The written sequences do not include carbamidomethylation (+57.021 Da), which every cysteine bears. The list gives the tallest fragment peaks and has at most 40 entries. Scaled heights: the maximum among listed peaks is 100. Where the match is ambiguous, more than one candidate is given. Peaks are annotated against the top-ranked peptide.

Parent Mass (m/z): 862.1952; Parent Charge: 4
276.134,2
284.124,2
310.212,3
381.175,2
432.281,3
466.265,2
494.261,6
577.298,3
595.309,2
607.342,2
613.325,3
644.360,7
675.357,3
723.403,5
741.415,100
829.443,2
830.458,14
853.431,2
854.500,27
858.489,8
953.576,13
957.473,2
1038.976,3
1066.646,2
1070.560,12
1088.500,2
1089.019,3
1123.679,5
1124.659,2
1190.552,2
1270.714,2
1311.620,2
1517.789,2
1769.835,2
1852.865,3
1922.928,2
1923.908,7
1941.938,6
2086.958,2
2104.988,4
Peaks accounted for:
* 432.281 = y4+
* 644.360 = y6+
* 741.415 = y7+
* 854.500 = y8+
* 953.576 = y9+
* 1066.646 = y10+
* 1123.679 = y11+
* 858.489 = b7+
* 1070.560 = b9+
* 1769.835 = b17+
* 1941.938 = b19+
* 2104.988 = b20+
* 1088.500 = b21++
* 1190.552 = b23++
* 723.403 = y7-H2O+
* 830.458 = y16-NH3++
* 310.212 = b3-H2O+
* 1852.865 = b18-H2O+
* 1923.908 = b19-H2O+
* 2086.958 = b20-H2O+
* 276.134 = int. AFG
* 284.124 = int. PDA
* 381.175 = int. PPDA
* 494.261 = int. PPDAL
* 595.309 = int. PPDALT
Sequence: ITLSTWRPDPGSNSEGATAYAFGLVLPPDALTK
Chance of being right: 90%
Mods: none
Formula: C156H241N39O49
Bonds covered: 13 of 32
Protein match: Glucose-methanol-choline oxidoreductase N-terminal domain-containing protein (SMACR_06953, A0A8S8ZIQ8)
Protein positions: 37-69
Taxon: Sordaria macrospora
Precursor neutral mass: 3444.752 Da
Order taken from the database: I1-R7, P8-D9, P10-A17, T18-A19, P28-D29, A30-K33

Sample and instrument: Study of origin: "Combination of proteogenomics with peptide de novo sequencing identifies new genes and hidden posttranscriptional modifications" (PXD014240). Organism: Sordaria macrospora. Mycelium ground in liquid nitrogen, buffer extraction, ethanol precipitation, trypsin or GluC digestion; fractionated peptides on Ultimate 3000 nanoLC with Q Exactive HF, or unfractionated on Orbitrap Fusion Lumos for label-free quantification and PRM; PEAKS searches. The sample: strain: R19027 (wild type); genotype: wild type; genome: PRJNA391581; material: mycelium; time: 7 days; medium: BMM liquid medium; method: trypsin digestion, pH 8. The peptides result from digestion with trypsin.